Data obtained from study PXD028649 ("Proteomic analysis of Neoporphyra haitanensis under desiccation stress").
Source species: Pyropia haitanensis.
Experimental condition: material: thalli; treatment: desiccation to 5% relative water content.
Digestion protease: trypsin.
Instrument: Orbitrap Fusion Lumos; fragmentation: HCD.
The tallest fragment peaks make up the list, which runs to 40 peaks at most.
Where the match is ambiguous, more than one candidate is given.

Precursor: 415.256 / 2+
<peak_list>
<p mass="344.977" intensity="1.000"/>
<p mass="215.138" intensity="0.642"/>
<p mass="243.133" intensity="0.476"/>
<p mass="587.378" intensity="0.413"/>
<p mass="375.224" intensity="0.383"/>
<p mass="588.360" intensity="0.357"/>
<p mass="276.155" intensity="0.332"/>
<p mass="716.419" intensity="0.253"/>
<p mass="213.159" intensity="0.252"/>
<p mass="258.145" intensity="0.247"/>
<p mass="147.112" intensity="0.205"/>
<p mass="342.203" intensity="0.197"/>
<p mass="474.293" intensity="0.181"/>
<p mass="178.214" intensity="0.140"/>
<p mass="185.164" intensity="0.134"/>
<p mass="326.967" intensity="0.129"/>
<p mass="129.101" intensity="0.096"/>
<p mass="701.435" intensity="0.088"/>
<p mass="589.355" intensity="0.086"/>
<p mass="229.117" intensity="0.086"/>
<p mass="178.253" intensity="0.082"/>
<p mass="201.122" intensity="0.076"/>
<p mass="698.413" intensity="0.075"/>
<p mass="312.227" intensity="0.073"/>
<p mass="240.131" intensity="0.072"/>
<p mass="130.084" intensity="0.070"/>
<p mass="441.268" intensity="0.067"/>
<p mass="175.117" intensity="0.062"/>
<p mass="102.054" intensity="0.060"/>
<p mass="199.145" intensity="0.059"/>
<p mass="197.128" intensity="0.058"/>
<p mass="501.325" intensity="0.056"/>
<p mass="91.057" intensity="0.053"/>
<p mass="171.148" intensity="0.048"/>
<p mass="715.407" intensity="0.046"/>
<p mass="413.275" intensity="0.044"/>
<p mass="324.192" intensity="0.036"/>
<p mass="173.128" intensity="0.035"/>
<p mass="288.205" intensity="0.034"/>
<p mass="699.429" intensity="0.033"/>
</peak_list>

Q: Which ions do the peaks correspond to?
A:
y1: 147.112
y2: 276.155
y3: 375.224
y4: 474.293
y5: 587.378
y6: 716.419
b2: 243.133
y1-H2O: 129.101
y1-NH3: 130.084
y2-H2O: 258.145
y6-H2O: 698.413
a2: 215.138
VV-CO internal: 171.148
LV-CO internal: 185.164
VV internal: 199.145
VE-CO internal: 201.122
LV internal: 213.159
VE internal: 229.117
LVV internal: 312.227
ELV-H2O internal: 324.192
ELV internal: 342.203
ELVV internal: 441.268
E immonium: 102.054

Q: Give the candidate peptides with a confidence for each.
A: LELVVEK (99%)

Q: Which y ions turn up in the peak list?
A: y1, y2, y3, y4, y5 and y6.

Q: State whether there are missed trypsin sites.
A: None were missed.